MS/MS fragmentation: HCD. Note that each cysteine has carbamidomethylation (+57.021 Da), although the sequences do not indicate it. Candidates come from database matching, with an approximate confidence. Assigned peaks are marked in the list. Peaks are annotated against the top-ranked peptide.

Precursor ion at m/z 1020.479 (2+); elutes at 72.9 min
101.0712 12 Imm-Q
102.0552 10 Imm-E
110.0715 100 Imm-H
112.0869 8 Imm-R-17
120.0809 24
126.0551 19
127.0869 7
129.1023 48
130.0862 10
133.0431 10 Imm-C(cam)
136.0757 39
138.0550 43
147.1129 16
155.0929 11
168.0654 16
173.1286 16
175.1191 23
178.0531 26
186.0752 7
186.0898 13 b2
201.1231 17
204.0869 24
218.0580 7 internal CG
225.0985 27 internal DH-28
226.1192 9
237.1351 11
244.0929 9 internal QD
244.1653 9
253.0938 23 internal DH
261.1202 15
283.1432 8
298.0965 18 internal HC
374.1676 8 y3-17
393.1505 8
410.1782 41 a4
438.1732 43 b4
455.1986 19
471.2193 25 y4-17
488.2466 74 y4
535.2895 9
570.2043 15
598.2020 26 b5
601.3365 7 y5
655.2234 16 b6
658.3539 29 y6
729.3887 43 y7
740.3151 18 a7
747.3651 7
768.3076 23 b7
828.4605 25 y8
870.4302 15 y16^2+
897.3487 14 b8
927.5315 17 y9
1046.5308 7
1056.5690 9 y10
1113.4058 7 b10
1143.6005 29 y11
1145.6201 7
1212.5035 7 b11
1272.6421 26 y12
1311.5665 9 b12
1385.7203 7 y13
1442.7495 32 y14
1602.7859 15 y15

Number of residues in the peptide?
Peptide length = 19 residues.

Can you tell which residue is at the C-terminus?
D, that is, aspartate.

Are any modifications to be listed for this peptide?
No reportable modification.

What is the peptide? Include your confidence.
- GQDHCGIESEVVAGIPRTD (confidence 99%)

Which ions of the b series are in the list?
b2, b4, b5, b6, b7, b8, b10, b11 and b12.

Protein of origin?
Cathepsin B (CTSB, P07858), residues 315 to 333.

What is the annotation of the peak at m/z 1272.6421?
m/z 1272.6421, ion y12, the last 12 residues (ESEVVAGIPRTD), charge 1+.